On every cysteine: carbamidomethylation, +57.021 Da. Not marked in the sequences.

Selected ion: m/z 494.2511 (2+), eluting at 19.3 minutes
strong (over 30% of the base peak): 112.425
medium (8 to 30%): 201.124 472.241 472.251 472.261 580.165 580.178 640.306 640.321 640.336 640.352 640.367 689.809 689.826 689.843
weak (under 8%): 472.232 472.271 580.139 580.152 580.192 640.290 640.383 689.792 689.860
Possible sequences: {"ISM(+15.99)PAGPNGK": "high, 90%"}
Precursor error: +2.2 ppm | Share of listed intensity explained: 16% | Bonds covered: 3 of 9 | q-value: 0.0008 | Protein: Large ribosomal subunit protein bL9 (rplI, S6A8J5) | Protein positions: 79-88 | Stretches of unproven order: I1-S2, P4-A5, G6-K10
Identified fragments:
y5+ 472.251
y7+ 640.336
b2+ 201.124

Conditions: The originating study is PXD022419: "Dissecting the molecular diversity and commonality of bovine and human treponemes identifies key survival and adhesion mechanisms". Recorded for this sample: organism: Treponema pedis; material: cell pellet. Proteins were cut into peptides with trypsin. Recorded on Q Exactive.